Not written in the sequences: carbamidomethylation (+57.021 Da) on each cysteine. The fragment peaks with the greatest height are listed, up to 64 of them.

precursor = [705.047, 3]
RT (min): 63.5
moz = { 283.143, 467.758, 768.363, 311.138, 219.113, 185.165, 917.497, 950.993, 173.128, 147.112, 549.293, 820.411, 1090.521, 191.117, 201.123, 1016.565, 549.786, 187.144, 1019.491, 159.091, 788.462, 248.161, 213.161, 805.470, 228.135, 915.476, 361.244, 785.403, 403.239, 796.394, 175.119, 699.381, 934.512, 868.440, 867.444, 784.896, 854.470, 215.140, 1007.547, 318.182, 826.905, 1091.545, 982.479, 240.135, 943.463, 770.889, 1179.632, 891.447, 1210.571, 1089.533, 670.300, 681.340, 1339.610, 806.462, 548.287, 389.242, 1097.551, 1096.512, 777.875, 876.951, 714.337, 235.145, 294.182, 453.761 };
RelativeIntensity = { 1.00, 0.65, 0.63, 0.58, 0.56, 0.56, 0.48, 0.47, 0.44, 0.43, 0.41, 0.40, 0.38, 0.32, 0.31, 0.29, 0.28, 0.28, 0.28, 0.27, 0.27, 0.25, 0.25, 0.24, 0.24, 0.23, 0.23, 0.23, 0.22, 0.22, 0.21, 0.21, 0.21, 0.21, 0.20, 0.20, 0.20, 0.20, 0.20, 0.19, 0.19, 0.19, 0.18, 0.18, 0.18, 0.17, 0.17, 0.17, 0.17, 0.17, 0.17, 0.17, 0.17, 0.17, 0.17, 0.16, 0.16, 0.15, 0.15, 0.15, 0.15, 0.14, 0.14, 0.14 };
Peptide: VLADRLHEYVEDQALLTK [99%]
Mods: none; Chemical formula: C94H153N25O30; Monoisotopic mass: 2112.1215 Da; Share of listed intensity explained: 40%; Bond coverage: 13 of 17; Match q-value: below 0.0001; From protein: Signal recognition particle subunit SRP68 (100123460, A0A7M7GC05); Protein positions: 488-505; Residues whose order the peaks leave open: D4-H7, D12-Q13
Interpreted peaks:
147.112 y1 +K
248.161 y2 +T
361.244 y3 +L
788.462 y7
917.497 y8 +E
1016.565 y9 +V
1179.632 y10 +Y
915.476 y15++
950.993 y16++ +A
1007.547 y17++ +L
213.161 b2 +VL
805.470 b7
403.239 b7++
934.512 b8 +E
467.758 b8++
549.293 b9++ +Y
784.896 b13++
820.411 b14++ +A
876.951 b15++ +L
868.440 b15-NH3++
185.165 a2
699.381 precursor-NH3+++
785.403 b13++ isotope

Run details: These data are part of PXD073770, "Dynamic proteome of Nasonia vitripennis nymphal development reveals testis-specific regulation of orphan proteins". The sample material stems from Nasonia vitripennis. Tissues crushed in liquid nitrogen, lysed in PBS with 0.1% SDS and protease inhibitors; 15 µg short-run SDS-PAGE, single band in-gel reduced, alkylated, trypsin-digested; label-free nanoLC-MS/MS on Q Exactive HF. Cleavage enzyme: trypsin. The experiment used Q Exactive HF as its mass spectrometer.